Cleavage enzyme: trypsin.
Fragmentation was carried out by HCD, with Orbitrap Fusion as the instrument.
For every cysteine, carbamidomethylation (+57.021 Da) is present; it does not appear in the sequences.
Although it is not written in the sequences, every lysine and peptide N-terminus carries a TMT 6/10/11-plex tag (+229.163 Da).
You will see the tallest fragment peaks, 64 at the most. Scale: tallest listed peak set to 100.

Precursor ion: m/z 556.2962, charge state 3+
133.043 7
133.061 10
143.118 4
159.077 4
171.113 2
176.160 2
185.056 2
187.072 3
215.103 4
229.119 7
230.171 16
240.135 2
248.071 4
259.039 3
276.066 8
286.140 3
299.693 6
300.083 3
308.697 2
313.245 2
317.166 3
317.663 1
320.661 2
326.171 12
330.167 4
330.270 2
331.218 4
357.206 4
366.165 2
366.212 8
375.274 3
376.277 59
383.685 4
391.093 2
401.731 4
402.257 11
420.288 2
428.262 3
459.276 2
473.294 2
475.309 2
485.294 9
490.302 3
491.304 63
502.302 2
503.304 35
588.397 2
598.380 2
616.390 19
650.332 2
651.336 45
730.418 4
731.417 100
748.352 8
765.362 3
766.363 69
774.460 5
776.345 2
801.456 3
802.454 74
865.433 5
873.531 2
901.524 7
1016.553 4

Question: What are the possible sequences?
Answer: TATLDAVDCDK (99%)

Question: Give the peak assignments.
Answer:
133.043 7 Imm-C(cam)
133.061 10 ?
143.118 4 int. AV-CO
159.077 4 int. DA-CO
171.113 2 int. AV
176.160 2 ?
185.056 2 ?
187.072 3 int. DA
215.103 4 int. VD
229.119 7 int. LD
230.171 16 tag ion
240.135 2 ?
248.071 4 int. DC-CO
259.039 3 ?
276.066 8 int. DC
286.140 3 int. DAV
299.693 6 ?
300.083 3 ?
308.697 2 ?
313.245 2 ?
317.166 3 y3-H2O 2+
317.663 1 ?
320.661 2 ?
326.171 12 y3 2+
330.167 4 int. TLD
330.270 2 ?
331.218 4 b1
357.206 4 ?
366.165 2 ?
366.212 8 ?
375.274 3 ?
376.277 59 y1
383.685 4 y4 2+
391.093 2 int. DCD
401.731 4 ?
402.257 11 b2
420.288 2 ?
428.262 3 ?
459.276 2 ?
473.294 2 y2-H2O
475.309 2 a3
485.294 9 b3-H2O
490.302 3 ?
491.304 63 y2
502.302 2 ?
503.304 35 b3
588.397 2 a4
598.380 2 b4-H2O
616.390 19 b4
650.332 2 ?
651.336 45 y3
730.418 4 ?
731.417 100 b5
748.352 8 y4-H2O
765.362 3 ?
766.363 69 y4
774.460 5 a6
776.345 2 ?
801.456 3 ?
802.454 74 b6
865.433 5 y5
873.531 2 a7
901.524 7 b7
1016.553 4 b8

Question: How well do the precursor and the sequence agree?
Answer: The error is +1.1 ppm, given a calculated m/z of 556.2956.

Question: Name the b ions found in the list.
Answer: b1, b2, b3, b4, b5, b6, b7 and b8.

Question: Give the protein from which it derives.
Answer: Uncharacterized protein (CHLRE_18g750047v5, A0A2K3CNK7), residues 2760 to 2770 (shared; other genes: 1).

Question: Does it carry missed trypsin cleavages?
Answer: Zero missed sites.